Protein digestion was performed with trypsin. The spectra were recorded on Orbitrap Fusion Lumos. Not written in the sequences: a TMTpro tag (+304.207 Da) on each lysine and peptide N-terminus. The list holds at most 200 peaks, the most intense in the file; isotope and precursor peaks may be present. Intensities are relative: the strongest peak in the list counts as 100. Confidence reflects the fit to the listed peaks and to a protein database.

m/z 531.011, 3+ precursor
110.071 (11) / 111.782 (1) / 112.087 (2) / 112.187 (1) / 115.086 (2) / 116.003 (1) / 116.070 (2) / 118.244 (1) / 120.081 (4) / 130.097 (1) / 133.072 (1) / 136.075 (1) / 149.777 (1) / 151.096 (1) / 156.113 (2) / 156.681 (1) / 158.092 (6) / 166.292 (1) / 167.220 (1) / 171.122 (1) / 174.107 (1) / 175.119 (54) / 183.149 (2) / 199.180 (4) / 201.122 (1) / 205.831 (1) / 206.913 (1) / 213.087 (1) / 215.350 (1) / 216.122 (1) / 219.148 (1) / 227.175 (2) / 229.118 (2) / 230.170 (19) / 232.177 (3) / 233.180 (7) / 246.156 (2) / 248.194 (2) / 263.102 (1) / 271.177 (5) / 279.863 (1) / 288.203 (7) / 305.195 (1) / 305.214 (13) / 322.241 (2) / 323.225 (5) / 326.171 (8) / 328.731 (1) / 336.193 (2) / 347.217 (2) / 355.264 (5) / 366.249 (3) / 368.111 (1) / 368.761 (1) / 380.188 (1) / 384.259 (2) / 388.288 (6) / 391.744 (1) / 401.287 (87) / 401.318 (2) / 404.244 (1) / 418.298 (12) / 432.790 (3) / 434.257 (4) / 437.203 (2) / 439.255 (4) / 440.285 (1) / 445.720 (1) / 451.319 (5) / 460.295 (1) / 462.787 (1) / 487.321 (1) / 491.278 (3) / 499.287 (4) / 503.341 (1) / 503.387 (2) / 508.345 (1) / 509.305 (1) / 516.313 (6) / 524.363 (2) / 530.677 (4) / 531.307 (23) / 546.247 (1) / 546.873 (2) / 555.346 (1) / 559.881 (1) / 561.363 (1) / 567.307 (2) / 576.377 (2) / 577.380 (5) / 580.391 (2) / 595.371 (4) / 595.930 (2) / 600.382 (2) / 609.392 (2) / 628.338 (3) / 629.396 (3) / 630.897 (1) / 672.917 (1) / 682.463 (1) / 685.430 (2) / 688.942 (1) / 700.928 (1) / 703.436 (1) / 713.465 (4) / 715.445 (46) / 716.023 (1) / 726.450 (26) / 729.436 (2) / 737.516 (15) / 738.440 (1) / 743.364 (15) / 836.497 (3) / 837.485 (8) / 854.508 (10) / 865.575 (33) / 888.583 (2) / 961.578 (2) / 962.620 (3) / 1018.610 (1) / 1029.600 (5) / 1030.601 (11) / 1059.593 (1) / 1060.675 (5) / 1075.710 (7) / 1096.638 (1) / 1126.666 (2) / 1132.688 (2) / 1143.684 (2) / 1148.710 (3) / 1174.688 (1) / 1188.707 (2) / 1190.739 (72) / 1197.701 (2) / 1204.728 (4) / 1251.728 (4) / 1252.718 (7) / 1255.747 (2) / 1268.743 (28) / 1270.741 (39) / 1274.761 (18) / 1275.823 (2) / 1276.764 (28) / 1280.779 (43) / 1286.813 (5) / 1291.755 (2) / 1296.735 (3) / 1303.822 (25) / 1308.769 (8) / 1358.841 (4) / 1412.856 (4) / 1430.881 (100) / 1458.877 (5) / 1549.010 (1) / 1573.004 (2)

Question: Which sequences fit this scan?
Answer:
#1 KQPLDLIR - very strong

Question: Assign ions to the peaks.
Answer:
m/z 401.287: y3
m/z 1190.739: b5
m/z 175.119: y1
m/z 865.575: b2
m/z 726.450: y6
m/z 1303.822: b6
m/z 737.516: b1
m/z 305.214: cleaved tag
m/z 854.508: y7
m/z 326.171: int PLD
m/z 837.485: y7-NH3
m/z 288.203: y2
m/z 1075.710: b4
m/z 158.092: y1-NH3
m/z 516.313: y4
m/z 271.177: y2-NH3
m/z 439.255: int PLDL
m/z 499.287: y4-NH3
m/z 962.620: b3
m/z 836.497: y7-H2O
m/z 629.396: y5
m/z 1275.823: a6
m/z 384.259: y3-NH3
m/z 112.087: imm R-NH3

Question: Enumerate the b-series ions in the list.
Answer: b1, b2, b3, b4, b5 and b6.

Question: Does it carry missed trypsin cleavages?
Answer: 1, on the C-terminal side of K1.

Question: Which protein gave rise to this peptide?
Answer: Anoctamin-6 (Ano6, Q6P9J9), residues 282 to 289.

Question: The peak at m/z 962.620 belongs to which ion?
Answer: m/z 962.620 corresponds to b3, i.e. the first 3 residues (KQP), charge 1+.